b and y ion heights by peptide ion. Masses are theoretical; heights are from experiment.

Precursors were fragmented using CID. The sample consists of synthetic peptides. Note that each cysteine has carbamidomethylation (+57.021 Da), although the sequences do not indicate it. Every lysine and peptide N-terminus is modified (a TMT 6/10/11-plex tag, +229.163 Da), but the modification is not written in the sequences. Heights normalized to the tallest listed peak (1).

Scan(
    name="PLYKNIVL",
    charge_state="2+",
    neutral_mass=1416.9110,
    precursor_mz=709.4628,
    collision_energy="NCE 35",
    mass=np.array([643.915,594.381,537.839,480.818,978.619,815.555,440.307,603.370,489.813,1091.703,960.628]),
    ab=np.array([1.000,0.920,0.390,0.080,0.070,0.060,0.050,0.050,0.020,0.020,0.010]),
    ann=["b7 2+","b6 2+","b5 2+","b4 2+","y6","y5","b2","b3","y6 2+","y7","b4"]
)

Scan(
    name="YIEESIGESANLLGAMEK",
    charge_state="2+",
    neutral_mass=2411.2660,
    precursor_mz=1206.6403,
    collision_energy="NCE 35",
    mass=np.array([764.417,1448.762,851.435,1150.583,1648.863,1262.698,964.519,877.501,635.360,1104.628,636.359,1535.779,1021.540,990.586,1175.666,1237.615,1422.695,1777.920,506.318,393.234,1561.846,505.318,1308.652,1391.740,1907.962,376.276,1776.922,707.396,1906.963,1705.885]),
    ab=np.array([1.000,0.640,0.500,0.500,0.470,0.430,0.340,0.330,0.320,0.280,0.250,0.240,0.200,0.190,0.190,0.180,0.170,0.160,0.150,0.140,0.140,0.120,0.110,0.110,0.110,0.100,0.090,0.080,0.080,0.070]),
    ann=["y5","y12","b5","b8","b13","y10","b6","y6","b3","y8","y3","b12","b7","y7","y9","b9","b11","y15","b2","b1","y13","y2","b10","y11","b16","y1","b15","y4","y16","b14"]
)

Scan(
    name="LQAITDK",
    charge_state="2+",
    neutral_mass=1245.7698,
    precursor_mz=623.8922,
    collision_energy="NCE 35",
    mass=np.array([376.276,871.509,592.350,542.350,776.472,471.313,343.254,655.434,904.530,705.434,491.303,756.482]),
    ab=np.array([1.000,0.802,0.481,0.333,0.333,0.321,0.309,0.296,0.284,0.259,0.111,0.099]),
    ann=["y1","b6","y3","b3","y5","b2","b1","b4","y6","y4","y2","b5"]
)

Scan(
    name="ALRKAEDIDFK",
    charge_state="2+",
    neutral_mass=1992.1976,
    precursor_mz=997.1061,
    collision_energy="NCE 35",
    mass=np.array([1470.868,523.344,1242.757,751.455,735.938,1127.730,621.882,866.482,376.276,638.371,809.472,1355.841,1423.820,1617.937,564.369,570.393,847.006,678.424,927.650,1066.562]),
    ab=np.array([1.000,0.930,0.830,0.630,0.480,0.170,0.140,0.140,0.070,0.070,0.060,0.050,0.050,0.040,0.030,0.030,0.030,0.020,0.020,0.020]),
    ann=["b9","y2","b7","y4","b9 2+","b6","b7 2+","y5","y1","y3","b10 2+","b8","y8","b10","b6 2+","b3","y10 2+","b8 2+","b4","y7"]
)

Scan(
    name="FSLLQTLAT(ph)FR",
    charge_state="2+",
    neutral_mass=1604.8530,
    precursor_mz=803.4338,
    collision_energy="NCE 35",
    mass=np.array([322.187,690.439,1103.666,788.370,818.497,1032.629,577.355,919.545,377.239,464.271,503.201,687.323,1029.513,1229.629,574.238,615.318,458.718,571.802,344.165,1142.597,1284.680,1431.749,515.260,394.689]),
    ab=np.array([1.000,0.680,0.430,0.320,0.320,0.300,0.240,0.200,0.190,0.140,0.120,0.120,0.110,0.100,0.080,0.080,0.070,0.070,0.060,0.040,0.040,0.040,0.020,0.010]),
    ann=["y2","b4","b8","y6","b5","b7","b3","b6","b1","b2","y3","y5","y8","y10","y4","y10 2+","y7 2+","y9 2+","y5 2+","y9","b9","b10","y8 2+","y6 2+"]
)

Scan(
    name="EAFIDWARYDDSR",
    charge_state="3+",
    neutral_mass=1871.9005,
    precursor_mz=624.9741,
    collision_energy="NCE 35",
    mass=np.array([806.386,262.151,805.429,534.747,748.872,377.178,609.827,849.902,577.318,757.855]),
    ab=np.array([1.000,0.200,0.170,0.080,0.050,0.020,0.020,0.020,0.010,0.010]),
    ann=["b11 2+","y2","b5","y8 2+","b10 2+","y3","b8 2+","b12 2+","b3","y12 2+"]
)